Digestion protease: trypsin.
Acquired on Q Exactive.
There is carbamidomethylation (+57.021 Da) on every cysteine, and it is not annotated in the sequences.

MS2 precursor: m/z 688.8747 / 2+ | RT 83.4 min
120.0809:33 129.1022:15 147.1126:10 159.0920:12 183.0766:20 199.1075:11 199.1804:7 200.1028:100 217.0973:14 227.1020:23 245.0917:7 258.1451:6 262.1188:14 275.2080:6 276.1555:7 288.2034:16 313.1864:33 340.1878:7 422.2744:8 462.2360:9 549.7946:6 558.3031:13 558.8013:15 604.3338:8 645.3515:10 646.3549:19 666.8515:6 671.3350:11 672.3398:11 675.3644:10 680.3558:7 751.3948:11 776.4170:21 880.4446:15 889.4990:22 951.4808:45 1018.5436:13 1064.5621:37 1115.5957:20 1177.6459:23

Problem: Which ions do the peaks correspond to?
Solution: imm. F 120.08, y1-H2O 129.10, y1 147.11, b2-NH3 183.08, b2 200.10, y2 275.21, b3 313.19, y3 422.27, y5 680.36, y6 751.39, y7 880.44, y8 951.48, y9 1064.56, y10 1177.65

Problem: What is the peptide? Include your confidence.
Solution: AQILAEAEEFKK - high, 99%

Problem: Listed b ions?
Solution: b2 and b3.

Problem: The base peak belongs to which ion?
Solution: Peak at m/z 200.1028, assigned b2: the first 2 residues (AQ), charge 1+.

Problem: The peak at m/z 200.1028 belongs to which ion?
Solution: The peak at m/z 200.1028 belongs to b2, i.e. the first 2 residues (AQ), charge 1+.